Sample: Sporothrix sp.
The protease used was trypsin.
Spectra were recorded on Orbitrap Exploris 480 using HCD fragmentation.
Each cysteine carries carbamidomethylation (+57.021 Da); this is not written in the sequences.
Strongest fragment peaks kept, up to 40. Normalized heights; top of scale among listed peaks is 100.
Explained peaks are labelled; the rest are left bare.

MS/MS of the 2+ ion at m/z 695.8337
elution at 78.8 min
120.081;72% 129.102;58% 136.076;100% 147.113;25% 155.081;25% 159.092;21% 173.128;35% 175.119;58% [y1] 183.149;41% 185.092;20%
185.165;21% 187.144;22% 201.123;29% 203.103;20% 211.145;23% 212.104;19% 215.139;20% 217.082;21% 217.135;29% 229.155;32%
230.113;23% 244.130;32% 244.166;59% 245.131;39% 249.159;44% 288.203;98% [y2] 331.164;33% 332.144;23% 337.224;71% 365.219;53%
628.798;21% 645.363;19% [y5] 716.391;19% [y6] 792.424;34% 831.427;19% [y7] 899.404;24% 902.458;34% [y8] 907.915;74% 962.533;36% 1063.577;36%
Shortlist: {"EMEVADALDEIR": "very strong"}
Mods: none
Chemical formula: C57H95N15O23S
Error: +5.9 ppm
Share of listed intensity explained: 17%
Backbone bonds with an ion: 6 of 11
Residues whose order the peaks leave open: E1-V4, L8-E10